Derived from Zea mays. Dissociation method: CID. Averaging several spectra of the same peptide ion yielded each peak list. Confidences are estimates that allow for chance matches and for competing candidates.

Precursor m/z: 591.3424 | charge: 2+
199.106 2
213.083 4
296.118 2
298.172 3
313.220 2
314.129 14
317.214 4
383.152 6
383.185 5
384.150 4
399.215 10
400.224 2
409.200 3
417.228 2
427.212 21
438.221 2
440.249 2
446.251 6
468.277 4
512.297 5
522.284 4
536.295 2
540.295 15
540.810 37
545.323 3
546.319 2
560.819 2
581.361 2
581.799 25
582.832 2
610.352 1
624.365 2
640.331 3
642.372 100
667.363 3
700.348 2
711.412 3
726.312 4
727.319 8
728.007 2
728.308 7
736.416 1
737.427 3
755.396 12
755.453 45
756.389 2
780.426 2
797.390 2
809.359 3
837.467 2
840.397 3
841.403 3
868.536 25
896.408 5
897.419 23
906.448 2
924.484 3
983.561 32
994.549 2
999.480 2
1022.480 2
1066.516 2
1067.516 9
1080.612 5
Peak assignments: b2+ at 199.106, int PD at 213.083, b3-H2O+ at 296.118, b3+ at 314.129, y3+ at 317.214, int PVEG at 383.185, a4+ at 399.215, a4+ 13C at 400.224, b4-H2O+ at 409.200, b4+ at 427.212, y4+ at 446.251, a5+ at 512.297, b5-H2O+ at 522.284, int PDIIP at 536.295, b5+ at 540.295, y10++ at 540.810, y5+ at 545.323, y5+ 13C at 546.319, y6-H2O+ at 624.365, y6+ at 642.372, b7+ at 736.416, y7+ at 755.453, y8+ at 868.536, y9+ at 983.561, y10+ at 1080.612
Putative peptide: TPDIIPVEGLK, 0.99
Intensity explained: 67%
Cleavages seen: 8 of 10